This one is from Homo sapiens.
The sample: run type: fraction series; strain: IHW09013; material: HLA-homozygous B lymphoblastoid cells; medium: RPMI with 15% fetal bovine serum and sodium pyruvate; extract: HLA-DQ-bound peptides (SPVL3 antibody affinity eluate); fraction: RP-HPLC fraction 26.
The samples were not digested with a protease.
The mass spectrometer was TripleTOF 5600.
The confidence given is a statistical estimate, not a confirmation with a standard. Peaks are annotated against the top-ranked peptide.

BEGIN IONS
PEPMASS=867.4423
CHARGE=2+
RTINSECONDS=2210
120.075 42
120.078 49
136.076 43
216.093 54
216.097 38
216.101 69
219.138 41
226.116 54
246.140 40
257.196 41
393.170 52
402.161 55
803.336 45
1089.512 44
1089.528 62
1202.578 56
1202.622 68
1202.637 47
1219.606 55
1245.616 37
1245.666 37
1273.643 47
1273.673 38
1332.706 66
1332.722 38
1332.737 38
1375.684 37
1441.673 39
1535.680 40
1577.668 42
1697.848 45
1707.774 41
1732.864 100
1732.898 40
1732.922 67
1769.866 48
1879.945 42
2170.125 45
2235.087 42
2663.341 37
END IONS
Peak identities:
246.14  y(2)
1219.61  y(11)
1332.71  y(12)
216.10  b(2)
1089.51  b(9)
1202.58  b(10)
1273.64  b(11)
Sequence: TNWLTDARMLASQNI
Reliability: high
Modified residues: none
Chemical formula: C74H120N22O24S
Error: +7.7 ppm
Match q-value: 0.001
Source protein: Ras-related protein Rab-4A (RAB4A, P20338)
Order not fixed by the main ion series: T1-N2, T5-M9, S12-Q13, N14-I15